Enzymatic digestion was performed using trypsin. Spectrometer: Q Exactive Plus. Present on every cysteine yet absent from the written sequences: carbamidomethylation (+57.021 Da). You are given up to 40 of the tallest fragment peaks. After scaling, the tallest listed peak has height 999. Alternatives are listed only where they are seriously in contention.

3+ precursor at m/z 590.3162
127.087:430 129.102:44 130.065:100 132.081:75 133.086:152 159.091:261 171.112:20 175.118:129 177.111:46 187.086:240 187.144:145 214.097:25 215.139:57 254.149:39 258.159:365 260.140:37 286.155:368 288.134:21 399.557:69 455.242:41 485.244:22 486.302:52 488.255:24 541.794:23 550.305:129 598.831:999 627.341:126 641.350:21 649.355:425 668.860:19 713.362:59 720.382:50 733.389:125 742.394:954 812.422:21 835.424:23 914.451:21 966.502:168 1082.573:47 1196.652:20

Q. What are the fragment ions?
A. [(175.118, "y1 +R"), (486.302, "y4 +PTL"), (550.305, "y9++"), (1196.652, "y10 +P"), (598.831, "y10++"), (649.355, "y11++ +T"), (742.394, "y12++ +W"), (286.155, "b2 +VW"), (1082.573, "y9-NH3"), (541.794, "y9-NH3++"), (733.389, "y12-H2O++"), (258.159, "a2"), (187.144, "int(TL-CO)"), (215.139, "int(TL)"), (260.140, "int(WT-CO)"), (288.134, "int(WT)"), (159.091, "imm. W")]

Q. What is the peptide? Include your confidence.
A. VWWTPPSCLRPTLR
Certainty: firm

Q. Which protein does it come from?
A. Uncharacterized protein (NEZAVI_LOCUS5297, A0A9P0H4W3), residues 142 to 155.

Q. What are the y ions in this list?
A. y1, y4, y9, y10, y11 and y12.